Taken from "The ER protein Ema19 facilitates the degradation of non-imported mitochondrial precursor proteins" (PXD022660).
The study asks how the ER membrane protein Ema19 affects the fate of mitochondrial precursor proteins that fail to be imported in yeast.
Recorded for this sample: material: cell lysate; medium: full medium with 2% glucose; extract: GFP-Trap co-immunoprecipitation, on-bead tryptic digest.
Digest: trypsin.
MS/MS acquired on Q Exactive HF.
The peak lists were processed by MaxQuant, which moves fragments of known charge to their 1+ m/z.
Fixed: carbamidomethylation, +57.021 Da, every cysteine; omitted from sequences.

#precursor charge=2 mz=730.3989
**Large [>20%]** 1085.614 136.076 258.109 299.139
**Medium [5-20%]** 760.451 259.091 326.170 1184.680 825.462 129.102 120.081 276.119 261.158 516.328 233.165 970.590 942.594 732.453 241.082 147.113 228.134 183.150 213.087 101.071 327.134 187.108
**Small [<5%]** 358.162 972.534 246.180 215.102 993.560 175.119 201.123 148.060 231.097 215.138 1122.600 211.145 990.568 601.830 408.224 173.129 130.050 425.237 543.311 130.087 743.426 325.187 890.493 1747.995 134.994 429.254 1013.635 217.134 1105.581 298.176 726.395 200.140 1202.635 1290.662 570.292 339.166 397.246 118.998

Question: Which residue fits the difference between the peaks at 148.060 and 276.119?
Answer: That is a gap of 128.059, so it matches glutamine (Q) (residue mass 128.059).

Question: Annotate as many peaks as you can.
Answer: 1085.614: b9, 258.109: y2-H2O, 760.451: b6, 259.091: y2-NH3, 326.170: int(PLD), 1184.680: b10, 120.081: immonium F, 276.119: y2, 261.158: b2, 516.328: b4, 233.165: a2, 970.590: b8, 942.594: a8, 732.453: a6, 228.134: int(VQ), 183.150: int(PL-CO), 101.071: immonium Q, 187.108: int(DV-CO), 358.162: y3-NH3, 215.102: int(DV), 148.060: y1, 211.145: int(PL), 130.050: y1-H2O, 425.237: int(PLDV), 543.311: b9 2+, 743.426: b6-NH3, 429.254: b7 2+, 200.140: int(VQ-CO), 570.292: int(PFPLD)

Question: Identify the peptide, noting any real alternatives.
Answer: LFVRPFPLDVQE (almost certain, 99%)